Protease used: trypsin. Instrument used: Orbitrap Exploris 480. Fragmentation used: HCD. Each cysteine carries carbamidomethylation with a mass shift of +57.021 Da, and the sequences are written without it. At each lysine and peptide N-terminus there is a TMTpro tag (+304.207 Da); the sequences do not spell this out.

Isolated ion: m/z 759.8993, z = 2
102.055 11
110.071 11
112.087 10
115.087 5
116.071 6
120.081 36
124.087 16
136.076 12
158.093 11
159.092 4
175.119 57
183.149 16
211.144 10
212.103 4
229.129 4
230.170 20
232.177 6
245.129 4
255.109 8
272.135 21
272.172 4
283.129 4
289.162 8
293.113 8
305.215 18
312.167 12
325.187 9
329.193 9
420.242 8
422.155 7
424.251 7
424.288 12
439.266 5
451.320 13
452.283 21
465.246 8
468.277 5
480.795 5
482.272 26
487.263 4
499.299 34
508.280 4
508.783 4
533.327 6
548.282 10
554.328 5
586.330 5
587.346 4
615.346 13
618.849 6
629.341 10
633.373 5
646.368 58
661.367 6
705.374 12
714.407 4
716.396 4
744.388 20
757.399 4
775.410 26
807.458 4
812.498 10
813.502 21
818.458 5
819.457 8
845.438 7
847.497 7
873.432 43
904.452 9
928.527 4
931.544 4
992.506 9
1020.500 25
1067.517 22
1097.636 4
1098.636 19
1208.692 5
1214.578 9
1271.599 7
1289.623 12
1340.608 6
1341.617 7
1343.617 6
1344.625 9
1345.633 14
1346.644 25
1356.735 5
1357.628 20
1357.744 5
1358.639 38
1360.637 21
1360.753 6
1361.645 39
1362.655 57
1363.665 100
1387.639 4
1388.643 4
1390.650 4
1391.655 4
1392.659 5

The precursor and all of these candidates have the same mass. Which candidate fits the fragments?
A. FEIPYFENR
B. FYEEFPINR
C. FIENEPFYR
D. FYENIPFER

Answer: B

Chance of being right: 99%
Explained peaks: 175.119 (y1), 289.162 (y2), 499.299 (y4), 646.368 (y5), 775.410 (y6), 904.452 (y7), 1067.517 (y8), 452.283 (b1), 615.346 (b2), 744.388 (b3), 873.432 (b4), 1020.500 (b5), 158.093 (y1-NH3), 272.135 (y2-NH3), 482.272 (y4-NH3), 629.341 (y5-NH3), 757.399 (y6-H2O), 424.288 (a1), 587.346 (a2), 716.396 (a3), 845.438 (a4), 992.506 (a5), 325.187 (int PIN), 422.155 (int YEE), 102.055 (imm(E)), 112.087 (imm(R-NH3)), 120.081 (imm(F)), 136.076 (imm(Y)), 305.215 (whole tag)